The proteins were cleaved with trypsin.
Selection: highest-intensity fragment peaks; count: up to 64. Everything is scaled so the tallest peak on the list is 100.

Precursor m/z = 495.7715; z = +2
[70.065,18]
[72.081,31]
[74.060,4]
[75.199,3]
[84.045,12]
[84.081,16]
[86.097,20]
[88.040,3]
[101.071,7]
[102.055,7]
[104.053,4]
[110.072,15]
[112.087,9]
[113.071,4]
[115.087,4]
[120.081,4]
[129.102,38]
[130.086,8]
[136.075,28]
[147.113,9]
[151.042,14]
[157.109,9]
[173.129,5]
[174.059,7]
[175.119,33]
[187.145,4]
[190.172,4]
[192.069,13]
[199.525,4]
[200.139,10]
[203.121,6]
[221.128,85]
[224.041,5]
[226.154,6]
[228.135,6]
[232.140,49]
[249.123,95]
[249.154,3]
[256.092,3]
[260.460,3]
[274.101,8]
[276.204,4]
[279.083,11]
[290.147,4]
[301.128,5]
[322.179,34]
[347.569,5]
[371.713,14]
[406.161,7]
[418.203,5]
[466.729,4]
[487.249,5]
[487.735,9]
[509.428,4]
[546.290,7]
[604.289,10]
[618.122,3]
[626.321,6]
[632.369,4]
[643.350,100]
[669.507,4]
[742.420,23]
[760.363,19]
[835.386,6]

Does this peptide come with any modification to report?
No reportable modification.

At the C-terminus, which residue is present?
R, arginine.

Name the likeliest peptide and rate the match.
TFVPKNER, 99%

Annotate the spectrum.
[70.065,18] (immonium P)
[72.081,31] (immonium V)
[74.060,4] (a1)
[75.199,3] (?)
[84.045,12] (immonium E-18)
[84.081,16] (immonium K-17)
[86.097,20] (?)
[88.040,3] (?)
[101.071,7] (?)
[102.055,7] (immonium E)
[104.053,4] (?)
[110.072,15] (?)
[112.087,9] (immonium R-17)
[113.071,4] (?)
[115.087,4] (?)
[120.081,4] (immonium F)
[129.102,38] (?)
[130.086,8] (?)
[136.075,28] (?)
[147.113,9] (?)
[151.042,14] (?)
[157.109,9] (y1-18)
[173.129,5] (?)
[174.059,7] (?)
[175.119,33] (y1)
[187.145,4] (?)
[190.172,4] (?)
[192.069,13] (?)
[199.525,4] (?)
[200.139,10] (?)
[203.121,6] (?)
[221.128,85] (a2)
[224.041,5] (?)
[226.154,6] (int. PK)
[228.135,6] (?)
[232.140,49] (?)
[249.123,95] (b2)
[249.154,3] (?)
[256.092,3] (?)
[260.460,3] (?)
[274.101,8] (?)
[276.204,4] (?)
[279.083,11] (?)
[290.147,4] (?)
[301.128,5] (?)
[322.179,34] (y5^2)
[347.569,5] (?)
[371.713,14] (y6^2)
[406.161,7] (?)
[418.203,5] (y3)
[466.729,4] (?)
[487.249,5] (?)
[487.735,9] (?)
[509.428,4] (?)
[546.290,7] (?)
[604.289,10] (?)
[618.122,3] (?)
[626.321,6] (y5-17)
[632.369,4] (?)
[643.350,100] (y5)
[669.507,4] (?)
[742.420,23] (y6)
[760.363,19] (?)
[835.386,6] (?)